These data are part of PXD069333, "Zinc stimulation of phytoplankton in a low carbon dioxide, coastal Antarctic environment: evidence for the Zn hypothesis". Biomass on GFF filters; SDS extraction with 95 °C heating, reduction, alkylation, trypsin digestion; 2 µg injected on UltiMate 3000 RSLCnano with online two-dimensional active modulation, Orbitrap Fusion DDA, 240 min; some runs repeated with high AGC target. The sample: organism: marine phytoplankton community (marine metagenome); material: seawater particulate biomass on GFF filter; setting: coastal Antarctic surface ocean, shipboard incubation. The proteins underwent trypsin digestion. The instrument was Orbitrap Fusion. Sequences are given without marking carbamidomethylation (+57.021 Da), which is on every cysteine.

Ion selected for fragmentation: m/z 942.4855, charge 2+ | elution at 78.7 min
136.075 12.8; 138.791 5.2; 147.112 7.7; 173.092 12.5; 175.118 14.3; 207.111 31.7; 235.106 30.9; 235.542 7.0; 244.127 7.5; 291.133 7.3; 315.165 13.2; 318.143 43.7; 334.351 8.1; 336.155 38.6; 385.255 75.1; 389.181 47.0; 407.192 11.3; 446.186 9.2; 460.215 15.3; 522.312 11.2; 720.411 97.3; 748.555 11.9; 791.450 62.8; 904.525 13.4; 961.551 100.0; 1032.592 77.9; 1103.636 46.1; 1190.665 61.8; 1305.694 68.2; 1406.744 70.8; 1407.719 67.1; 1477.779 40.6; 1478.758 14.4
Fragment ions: y9 at 961.55, y6 at 720.41, y10 at 1032.59, y3 at 385.26, y14 at 1406.74, y13 at 1305.69, y7 at 791.45, y12 at 1190.67, b4-H2O at 389.18, y11 at 1103.64, b3-H2O at 318.14, y15 at 1477.78, b3 at 336.16, a2 at 207.11, b2 at 235.11, b5-H2O at 460.22, y1 at 175.12, y8 at 904.53, imm. Y at 136.08, int TA at 173.09, b4 at 407.19, y4 at 522.31, int TAA at 244.13
Sequence: AYTAATDSAAGLAPTHPIR (0.99)
Calculated monoisotopic mass: 1882.9537 Da
Precursor mass error: +1.4 ppm
Order not shown by the fragments: A1-Y2, P14-T15, P17-I18